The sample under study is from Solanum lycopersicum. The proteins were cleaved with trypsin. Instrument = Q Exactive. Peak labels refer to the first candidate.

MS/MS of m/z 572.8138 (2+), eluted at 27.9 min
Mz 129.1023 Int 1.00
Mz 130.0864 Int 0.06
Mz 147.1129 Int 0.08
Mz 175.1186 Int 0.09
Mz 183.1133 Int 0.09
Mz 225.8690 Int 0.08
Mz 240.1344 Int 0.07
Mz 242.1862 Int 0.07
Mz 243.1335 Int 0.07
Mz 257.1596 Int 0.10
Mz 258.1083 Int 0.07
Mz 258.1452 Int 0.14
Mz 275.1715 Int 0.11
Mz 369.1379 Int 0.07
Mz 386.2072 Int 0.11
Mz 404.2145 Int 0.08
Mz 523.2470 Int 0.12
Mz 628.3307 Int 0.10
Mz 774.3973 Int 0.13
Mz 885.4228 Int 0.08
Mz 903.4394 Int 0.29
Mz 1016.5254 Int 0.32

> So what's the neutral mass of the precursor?
It comes to 1143.613 Da, via (m/z − 1.00728) × 2.

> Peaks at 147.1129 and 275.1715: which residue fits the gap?
The spacing comes out at 128.0586. That corresponds to glutamine (Q), residue mass 128.0586.

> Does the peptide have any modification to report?
Nope.

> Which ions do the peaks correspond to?
147.1129,y(1) +K
275.1715,y(2) +Q
404.2145,y(3) +E
774.3973,y(6) +EQL
903.4394,y(7) +E
1016.5254,y(8) +L
242.1862,b(2) +KL
628.3307,b(5) +EEQ
129.1023,y(1)-H2O
130.0864,y(1)-NH3
257.1596,y(2)-H2O
258.1452,y(2)-NH3
386.2072,y(3)-H2O
885.4228,y(7)-H2O
243.1335,int LE
258.1083,int EQ

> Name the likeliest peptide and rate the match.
{"KLEEQLEQK": "secure"}

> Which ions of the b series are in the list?
b2 and b5.

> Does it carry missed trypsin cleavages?
The enzyme failed to cut after K1, giving a count of 1.

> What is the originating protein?
Remorin 2 (rem-2, Q9XEX9), residues 107 to 115.

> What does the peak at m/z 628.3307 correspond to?
What appears at m/z 628.3307 is b(5), namely the first 5 residues (KLEEQ), charge 1+.